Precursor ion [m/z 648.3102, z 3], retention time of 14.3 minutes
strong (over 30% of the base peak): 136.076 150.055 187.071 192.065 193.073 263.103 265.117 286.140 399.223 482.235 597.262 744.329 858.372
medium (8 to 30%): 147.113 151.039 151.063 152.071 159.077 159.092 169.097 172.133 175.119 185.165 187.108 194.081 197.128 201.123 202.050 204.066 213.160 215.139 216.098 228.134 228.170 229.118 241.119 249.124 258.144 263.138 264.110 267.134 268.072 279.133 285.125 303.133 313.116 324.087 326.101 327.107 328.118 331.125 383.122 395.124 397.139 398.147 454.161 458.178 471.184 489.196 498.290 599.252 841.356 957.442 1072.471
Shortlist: {"DAVIVSATNDVNFDGSYR": 0.99}
Monoisotopic mass: 1941.9068 Da; Mass error: +1.0 ppm; Cleavages seen: 11 of 17; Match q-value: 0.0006; Neutral mass: 1941.909 Da; Stretches of unproven order: D1-A2, S6-N9, G15-Y17
Assigned peaks:
- 136.076: immonium Y
- 159.077: a2+
- 169.097: VS-H2O internal
- 175.119: y1+
- 185.165: VI-CO internal
- 187.071: b2+
- 187.108: VS internal
- 213.160: VI internal
- 216.098: TN internal
- 258.144: a3+
- 263.103: FD internal
- 286.140: b3+
- 313.116: TND-H2O internal
- 331.125: TND internal
- 399.223: b4+
- 482.235: y4+
- 498.290: b5+
- 597.262: y5+
- 744.329: y6+
- 858.372: y7+
- 957.442: y8+
- 1072.471: y9+

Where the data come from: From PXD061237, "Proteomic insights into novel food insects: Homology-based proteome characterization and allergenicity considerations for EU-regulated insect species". Six edible insect species were profiled by nanoflow LC-MS/MS to build homology-based protein databases and detect allergens. The design compares species rather than treatments. Sample conditions: material: dried whole insect powder. For digestion, trypsin was used. The spectra were recorded on Q Exactive HF.